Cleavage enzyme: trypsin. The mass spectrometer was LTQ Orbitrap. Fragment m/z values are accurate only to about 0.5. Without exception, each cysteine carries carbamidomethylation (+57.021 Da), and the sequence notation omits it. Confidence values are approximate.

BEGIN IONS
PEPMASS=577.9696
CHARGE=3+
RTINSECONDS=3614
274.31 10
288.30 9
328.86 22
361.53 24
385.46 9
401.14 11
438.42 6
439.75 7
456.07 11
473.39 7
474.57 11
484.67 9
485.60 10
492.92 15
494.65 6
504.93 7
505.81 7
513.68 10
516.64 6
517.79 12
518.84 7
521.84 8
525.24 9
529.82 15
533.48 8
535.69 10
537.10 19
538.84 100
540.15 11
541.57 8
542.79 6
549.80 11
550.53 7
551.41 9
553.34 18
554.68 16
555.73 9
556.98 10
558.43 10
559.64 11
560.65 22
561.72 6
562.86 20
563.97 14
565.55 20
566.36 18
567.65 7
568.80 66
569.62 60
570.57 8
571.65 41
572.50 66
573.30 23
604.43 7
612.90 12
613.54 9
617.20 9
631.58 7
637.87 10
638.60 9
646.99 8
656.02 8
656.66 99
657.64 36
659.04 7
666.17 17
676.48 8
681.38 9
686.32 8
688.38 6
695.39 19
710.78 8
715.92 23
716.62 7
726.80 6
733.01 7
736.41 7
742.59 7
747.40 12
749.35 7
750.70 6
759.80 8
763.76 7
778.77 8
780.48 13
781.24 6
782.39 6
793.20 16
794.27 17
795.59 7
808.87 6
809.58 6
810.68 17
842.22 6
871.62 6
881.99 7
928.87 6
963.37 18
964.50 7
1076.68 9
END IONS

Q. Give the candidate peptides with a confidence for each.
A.
  DWVFTDQALPADLIK, probability 95%

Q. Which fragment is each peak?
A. {"656.66": "y6", "328.86": "y6^2", "385.46": "y7^2", "715.92": "y13^2", "808.87": "y14^2", "401.14": "b3", "963.37": "b8", "1076.68": "b9", "538.84": "b9^2", "657.64": "y6 13C", "964.50": "b8 13C"}